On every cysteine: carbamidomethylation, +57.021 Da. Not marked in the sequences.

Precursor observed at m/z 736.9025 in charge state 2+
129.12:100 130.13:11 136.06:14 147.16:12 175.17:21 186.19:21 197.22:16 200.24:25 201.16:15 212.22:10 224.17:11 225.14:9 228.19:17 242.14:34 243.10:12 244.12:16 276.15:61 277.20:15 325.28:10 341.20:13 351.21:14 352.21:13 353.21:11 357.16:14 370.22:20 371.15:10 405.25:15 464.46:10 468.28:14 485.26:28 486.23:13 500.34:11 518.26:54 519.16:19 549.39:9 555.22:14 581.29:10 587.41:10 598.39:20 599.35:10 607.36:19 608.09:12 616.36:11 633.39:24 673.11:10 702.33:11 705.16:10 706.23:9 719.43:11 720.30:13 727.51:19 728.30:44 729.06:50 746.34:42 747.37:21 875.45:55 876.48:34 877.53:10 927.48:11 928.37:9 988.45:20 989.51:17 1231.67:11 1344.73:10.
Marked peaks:
ion	m/z
y1+	175.17
y2+	276.15
y3+	405.25
y4+	518.26
y5+	633.39
y6+	746.34
y7+	875.45
y8+	988.45
y10+	1231.67
y11+	1344.73
y11++	673.11
b2+	242.14
b3+	370.22
b4+	485.26
b5+	598.39
b2-H2O+	224.17
b4-NH3+	468.28
b5-NH3+	581.29
a8+	927.48
y10++ or y5-NH3+	616.36
precursor-H2O++	728.30
y4+ isotope	519.16
b5+ isotope	599.35
y6+ isotope	747.37
y7+ isotope	876.48
Proposed peptides:
  KLQDLELDLETR, 0.99
PTMs: none; Formula: C63H109N17O23; Theoretical neutral mass: 1471.7882 Da; Neutral mass: 1471.790 Da; Stretches of unproven order: none

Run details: Proteolysis: trypsin. The data were collected using HCD fragmentation. Fragment masses are of low resolution, good to about 0.5 m/z.